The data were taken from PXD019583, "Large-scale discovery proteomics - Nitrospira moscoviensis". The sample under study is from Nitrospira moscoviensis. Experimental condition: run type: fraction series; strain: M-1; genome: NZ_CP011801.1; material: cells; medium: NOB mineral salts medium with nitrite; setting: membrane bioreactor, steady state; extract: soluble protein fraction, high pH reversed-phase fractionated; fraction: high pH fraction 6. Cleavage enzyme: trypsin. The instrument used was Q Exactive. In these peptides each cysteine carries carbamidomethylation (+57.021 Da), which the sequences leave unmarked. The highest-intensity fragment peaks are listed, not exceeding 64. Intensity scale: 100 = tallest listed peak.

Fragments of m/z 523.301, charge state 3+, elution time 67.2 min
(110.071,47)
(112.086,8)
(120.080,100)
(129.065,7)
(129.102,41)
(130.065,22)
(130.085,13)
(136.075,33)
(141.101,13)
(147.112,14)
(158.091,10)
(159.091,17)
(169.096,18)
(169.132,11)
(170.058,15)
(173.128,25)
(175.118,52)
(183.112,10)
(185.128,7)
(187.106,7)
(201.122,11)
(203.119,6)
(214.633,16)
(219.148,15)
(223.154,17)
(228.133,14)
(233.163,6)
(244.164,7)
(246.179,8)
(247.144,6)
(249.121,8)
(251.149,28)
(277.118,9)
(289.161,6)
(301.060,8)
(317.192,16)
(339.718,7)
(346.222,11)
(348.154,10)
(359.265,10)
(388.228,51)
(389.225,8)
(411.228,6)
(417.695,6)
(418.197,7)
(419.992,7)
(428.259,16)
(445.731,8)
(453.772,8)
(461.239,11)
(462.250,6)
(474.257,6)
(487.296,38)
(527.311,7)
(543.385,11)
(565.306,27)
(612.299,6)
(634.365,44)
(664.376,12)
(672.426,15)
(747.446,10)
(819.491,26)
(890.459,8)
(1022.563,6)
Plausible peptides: {"HLLKDVDLFVAAAR": 0.99}
Modified residues: none
Molecular formula: C72H118N20O19
Monoisotopic mass: 1566.8882 Da
Explained intensity: 44%
Bond coverage: 7 of 13
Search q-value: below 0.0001
Source protein: 3-hydroxyacid dehydrogenase (NITMOv2_4821, A0A0K2GK06)
Position in protein: 234-247
Taxon: Nitrospira moscoviensis
Neutral mass: 1566.881 Da
Residues the ladder does not order: H1-L2, L3-D7
Fragment ions:
120.08 imm. F
175.12 y1
388.23 y4
110.07 imm. H
634.37 y6
487.30 y5
251.15 b2
223.15 a2
317.19 y3
219.15 internal FV-28
346.22 b3-18
747.45 y7
158.09 y1-17
112.09 imm. R-17
411.23 b7(2+)
247.14 internal FV
Further peaks fit a co-eluting peptide: AGVFEAILVK (2+), giving b2 129.07, y1 147.11, b3 228.13, y2 246.18, y3 359.27, y5 543.39, y6 672.43, y7 819.49